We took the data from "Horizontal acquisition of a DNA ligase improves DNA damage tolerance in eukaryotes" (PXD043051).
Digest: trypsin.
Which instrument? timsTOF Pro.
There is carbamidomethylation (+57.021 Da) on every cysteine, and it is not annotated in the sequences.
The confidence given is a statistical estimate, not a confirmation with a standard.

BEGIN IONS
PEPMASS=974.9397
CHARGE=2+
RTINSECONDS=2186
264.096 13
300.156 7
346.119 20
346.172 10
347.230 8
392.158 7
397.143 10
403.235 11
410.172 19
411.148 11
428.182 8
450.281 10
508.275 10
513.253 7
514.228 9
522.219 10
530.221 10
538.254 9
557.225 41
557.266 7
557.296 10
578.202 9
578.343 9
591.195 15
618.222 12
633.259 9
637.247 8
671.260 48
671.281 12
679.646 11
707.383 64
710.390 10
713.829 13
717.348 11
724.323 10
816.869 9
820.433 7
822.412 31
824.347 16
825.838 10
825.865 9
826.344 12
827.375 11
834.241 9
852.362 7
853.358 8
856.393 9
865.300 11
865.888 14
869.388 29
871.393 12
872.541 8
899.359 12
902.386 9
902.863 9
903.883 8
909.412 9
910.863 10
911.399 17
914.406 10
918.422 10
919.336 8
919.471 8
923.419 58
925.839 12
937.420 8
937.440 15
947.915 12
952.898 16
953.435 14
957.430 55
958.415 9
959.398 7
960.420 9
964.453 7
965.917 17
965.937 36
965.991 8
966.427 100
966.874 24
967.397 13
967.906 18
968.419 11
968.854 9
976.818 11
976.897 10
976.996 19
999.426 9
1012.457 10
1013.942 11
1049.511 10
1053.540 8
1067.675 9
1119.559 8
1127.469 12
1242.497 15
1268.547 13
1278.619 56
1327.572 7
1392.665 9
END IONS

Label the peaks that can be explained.
y3+ +FRK (450.281), y4+ +Q (578.343), y5+ +E (707.383), y6+ +D (822.412), y7+ +D (937.440), y10+ +PMI (1278.619), y11+ +N (1392.665), y13++ +EE (825.865), y14++ +S (869.388), b4+ (428.182), b5+ +E (557.225), b6+ +N (671.260), b8+ +PM (899.359), b9+ +I (1012.457), b10+ +D (1127.469), b11+ +D (1242.497), y13-H2O++ (816.869), y15-NH3++ (909.412), b4-H2O+ (410.172), b4-NH3+ (411.148), p-H2O++ (965.937), p-NH3++ (966.427)

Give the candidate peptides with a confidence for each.
NPSEENPMIDDEQFRK
How sure: 95%

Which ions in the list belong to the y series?
y3, y4, y5, y6, y7, y10, y11, y13 and y14.

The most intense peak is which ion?
m/z 966.427, ion p-NH3++, the whole peptide after loss of ammonia.